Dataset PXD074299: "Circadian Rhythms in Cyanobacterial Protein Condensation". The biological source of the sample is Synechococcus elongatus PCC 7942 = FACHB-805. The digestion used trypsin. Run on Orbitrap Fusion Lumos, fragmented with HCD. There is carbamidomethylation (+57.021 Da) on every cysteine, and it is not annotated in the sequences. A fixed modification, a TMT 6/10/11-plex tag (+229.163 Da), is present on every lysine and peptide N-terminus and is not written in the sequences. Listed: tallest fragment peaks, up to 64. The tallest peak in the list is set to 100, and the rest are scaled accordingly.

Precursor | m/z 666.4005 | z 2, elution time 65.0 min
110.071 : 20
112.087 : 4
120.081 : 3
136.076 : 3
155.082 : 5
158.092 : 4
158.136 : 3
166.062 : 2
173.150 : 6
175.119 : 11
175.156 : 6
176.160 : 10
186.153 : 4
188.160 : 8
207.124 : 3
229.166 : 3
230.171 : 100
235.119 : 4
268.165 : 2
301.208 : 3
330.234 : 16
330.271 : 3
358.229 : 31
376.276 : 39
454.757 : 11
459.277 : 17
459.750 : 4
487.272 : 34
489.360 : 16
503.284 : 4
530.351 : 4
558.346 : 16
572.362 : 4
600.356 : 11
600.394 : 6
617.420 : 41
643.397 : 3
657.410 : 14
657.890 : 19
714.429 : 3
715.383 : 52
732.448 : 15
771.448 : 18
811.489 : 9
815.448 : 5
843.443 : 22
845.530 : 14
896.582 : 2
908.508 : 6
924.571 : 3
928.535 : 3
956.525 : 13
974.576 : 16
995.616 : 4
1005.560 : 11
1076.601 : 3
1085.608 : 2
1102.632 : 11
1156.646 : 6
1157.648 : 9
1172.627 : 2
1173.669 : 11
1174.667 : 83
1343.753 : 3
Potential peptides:
- QELDQLK (prob. 99%)
Chemical formula: C53[13C]8H104N12[15N]2O18
Calculated mass: 1330.7862 Da
Precursor error: +0.2 ppm
Explained intensity: 58%
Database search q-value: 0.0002
From protein: Maintenance of carboxysome distribution protein B (mcdB, Q8GJM6)
Location: 140-146
Measured neutral mass: 1330.786 Da
Stretches of unproven order: none
Matched peaks:
m/z 376.28: y1
m/z 489.36: y2
m/z 617.42: y3
m/z 732.45: y4
m/z 845.53: y5
m/z 974.58: y6
m/z 358.23: b1
m/z 487.27: b2
m/z 600.36: b3
m/z 715.38: b4
m/z 843.44: b5
m/z 956.53: b6
m/z 600.39: y3-NH3
m/z 714.43: y4-H2O
m/z 330.23: a1
m/z 459.28: a2
m/z 572.36: a3
m/z 815.45: a5
m/z 928.54: a6
m/z 657.89: precursor-NH3 2+
m/z 230.17: cleaved tag